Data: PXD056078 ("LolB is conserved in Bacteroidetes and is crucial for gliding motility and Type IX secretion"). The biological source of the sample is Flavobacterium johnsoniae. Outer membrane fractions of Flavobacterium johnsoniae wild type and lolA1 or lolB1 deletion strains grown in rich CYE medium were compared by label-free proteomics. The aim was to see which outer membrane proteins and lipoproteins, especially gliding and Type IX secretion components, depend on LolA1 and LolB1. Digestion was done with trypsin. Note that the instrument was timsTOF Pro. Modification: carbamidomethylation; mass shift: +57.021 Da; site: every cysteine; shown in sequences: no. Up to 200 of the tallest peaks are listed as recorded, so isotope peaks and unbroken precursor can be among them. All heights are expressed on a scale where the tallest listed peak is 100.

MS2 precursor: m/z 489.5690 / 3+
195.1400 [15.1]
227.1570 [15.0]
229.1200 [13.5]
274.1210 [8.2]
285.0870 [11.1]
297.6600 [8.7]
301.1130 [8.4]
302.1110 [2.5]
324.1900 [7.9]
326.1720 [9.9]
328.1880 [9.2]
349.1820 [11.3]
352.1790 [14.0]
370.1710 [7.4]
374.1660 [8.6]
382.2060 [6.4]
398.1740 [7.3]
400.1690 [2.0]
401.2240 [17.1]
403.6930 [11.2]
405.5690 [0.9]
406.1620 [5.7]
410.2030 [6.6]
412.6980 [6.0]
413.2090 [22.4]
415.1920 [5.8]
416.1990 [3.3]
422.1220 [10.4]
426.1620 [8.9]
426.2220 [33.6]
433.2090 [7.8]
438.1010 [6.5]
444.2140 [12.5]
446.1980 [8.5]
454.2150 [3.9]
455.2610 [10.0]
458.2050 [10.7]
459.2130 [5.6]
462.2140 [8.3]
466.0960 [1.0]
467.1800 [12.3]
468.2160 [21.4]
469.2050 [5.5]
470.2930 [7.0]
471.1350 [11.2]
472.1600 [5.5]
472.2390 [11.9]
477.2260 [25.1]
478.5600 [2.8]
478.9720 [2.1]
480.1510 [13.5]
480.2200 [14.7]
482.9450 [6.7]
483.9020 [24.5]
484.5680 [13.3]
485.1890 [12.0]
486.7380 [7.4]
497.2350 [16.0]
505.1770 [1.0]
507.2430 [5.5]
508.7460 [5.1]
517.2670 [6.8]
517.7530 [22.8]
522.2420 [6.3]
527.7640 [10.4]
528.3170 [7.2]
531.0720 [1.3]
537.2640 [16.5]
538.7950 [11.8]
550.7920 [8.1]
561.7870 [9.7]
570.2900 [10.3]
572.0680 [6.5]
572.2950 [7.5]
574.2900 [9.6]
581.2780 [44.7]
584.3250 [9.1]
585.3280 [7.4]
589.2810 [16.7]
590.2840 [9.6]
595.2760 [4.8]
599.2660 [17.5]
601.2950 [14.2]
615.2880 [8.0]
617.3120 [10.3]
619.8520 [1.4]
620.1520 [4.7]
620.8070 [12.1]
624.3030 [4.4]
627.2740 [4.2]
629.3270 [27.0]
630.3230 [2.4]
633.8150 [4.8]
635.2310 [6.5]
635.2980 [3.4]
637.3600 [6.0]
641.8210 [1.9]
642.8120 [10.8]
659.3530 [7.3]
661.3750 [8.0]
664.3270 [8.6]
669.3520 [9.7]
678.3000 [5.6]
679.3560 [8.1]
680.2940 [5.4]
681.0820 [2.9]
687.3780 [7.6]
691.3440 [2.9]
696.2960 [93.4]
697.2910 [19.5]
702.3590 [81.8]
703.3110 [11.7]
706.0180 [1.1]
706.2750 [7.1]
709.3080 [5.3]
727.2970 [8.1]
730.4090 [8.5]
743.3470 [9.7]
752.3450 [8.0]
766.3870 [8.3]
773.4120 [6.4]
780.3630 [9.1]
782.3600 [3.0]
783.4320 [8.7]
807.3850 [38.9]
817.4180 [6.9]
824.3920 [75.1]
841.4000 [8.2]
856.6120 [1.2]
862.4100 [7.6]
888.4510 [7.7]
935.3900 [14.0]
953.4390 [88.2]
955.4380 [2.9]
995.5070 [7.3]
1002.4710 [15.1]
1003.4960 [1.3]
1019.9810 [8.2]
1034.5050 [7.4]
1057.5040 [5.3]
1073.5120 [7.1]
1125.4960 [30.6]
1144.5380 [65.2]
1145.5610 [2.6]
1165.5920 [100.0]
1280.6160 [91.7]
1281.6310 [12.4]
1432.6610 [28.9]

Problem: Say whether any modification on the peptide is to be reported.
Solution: Negative.

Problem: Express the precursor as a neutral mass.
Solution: Using (m/z − 1.00728) × 3, the mass is 1465.685 Da.

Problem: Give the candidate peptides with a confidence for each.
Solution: WDLVEKDTMSSR
Match confidence: 99%

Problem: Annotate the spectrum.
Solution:
  1165.5920 y10
  696.2960 y6
  1280.6160 y11
  953.4390 y8
  824.3920 y7
  581.2780 y5
  477.2260 y8^2+
  483.9020 precursor-NH3^3+
  517.7530 y9-H2O^2+
  468.2160 y8-H2O^2+
  480.2200 y4
  472.2390 internal-VEKD
  349.1820 y3
  403.6930 y7-H2O^2+
  574.2900 y10-H2O^2+
  328.1880 internal-DLV
  462.2140 y4-H2O
  274.1210 a2
  1034.5050 y9-H2O
  412.6980 y7^2+
  415.1920 b3
  678.3000 y6-H2O
  416.1990 b3 isotope
  302.1110 b2

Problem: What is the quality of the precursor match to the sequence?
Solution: Using the theoretical m/z of 489.5697, one obtains an error of -1.3 ppm.